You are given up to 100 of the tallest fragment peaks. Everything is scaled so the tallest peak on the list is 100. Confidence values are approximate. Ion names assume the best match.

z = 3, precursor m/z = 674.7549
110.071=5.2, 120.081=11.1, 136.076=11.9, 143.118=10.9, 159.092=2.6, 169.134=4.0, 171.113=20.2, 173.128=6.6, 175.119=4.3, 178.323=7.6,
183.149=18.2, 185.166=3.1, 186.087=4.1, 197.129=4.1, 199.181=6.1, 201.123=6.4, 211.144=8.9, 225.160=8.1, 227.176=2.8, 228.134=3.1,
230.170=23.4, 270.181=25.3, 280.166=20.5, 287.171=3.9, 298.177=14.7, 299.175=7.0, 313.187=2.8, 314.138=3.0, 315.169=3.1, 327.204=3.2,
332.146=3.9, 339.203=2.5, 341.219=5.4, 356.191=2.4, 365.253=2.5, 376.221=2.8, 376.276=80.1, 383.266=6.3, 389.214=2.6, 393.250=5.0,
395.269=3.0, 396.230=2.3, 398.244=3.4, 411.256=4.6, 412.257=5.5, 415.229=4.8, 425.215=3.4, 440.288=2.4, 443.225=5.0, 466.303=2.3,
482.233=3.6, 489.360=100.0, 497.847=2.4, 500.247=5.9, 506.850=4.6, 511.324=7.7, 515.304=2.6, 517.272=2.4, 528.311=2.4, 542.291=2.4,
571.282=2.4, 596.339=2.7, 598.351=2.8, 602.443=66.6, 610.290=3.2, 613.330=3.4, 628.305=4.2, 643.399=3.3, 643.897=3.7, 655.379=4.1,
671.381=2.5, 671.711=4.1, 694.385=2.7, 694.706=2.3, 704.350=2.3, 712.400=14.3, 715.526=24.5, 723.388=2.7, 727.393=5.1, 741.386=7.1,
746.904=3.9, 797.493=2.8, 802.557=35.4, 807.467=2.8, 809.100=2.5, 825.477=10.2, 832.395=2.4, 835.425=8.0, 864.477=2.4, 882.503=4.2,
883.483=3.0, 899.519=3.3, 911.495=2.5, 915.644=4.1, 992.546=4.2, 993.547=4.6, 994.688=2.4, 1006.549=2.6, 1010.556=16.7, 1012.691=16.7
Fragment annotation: y2 489.360 | y1 376.276 | y3 602.443 | y5 802.557 | b3 270.181 | y4 715.526 | whole tag 230.170 | PLS-18 internal 280.166 | b2 171.113 | PL-28 internal 183.149 | b12 1010.556 | y7 1012.691 | PLS internal 298.177 | b9 712.400 | a2 143.118 | b10 825.477 | PL internal 211.144 | b6 511.324 | LS-28 internal 173.128 | LS internal 201.123 | b4 383.266 | LL-28 internal 199.181 | AVLG internal 341.219 | y7^2 506.850 | b12-17 993.547 | b12-18 992.546 | b11 882.503 | GQ internal 186.087 | y6 915.644 | b8 655.379 | SGGI internal 315.169 | GGI internal 228.134 | LL internal 227.176 | b7 598.351 | b10-18 807.467 | a10 797.493 | b9-18 694.385 | b4-18 365.253 | QPL internal 339.203 | b5 440.288 | GIGQ internal 356.191 | y7-18 994.688 | y7-18^2 497.847
Suggested sequence: VAVLGASGGIGQPLSLLLK(tmt)
Match confidence: very high, 99%
Modified residues: a TMT 6/10/11-plex tag on K19; Explained intensity: 73%; Cleavages seen: 17 of 18; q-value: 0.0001; Protein: Malate dehydrogenase, mitochondrial (MDH2, P40926); Organism: Homo sapiens; Order taken from the database: V1-A2

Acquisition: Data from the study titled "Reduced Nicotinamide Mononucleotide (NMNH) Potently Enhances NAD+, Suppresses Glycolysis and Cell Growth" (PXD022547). Organism: Homo sapiens. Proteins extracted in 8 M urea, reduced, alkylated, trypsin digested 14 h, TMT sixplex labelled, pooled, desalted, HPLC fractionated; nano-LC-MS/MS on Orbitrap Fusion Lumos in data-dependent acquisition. The protein sample was treated with trypsin for digestion. Spectra from Orbitrap Fusion Lumos, fragmentation method HCD.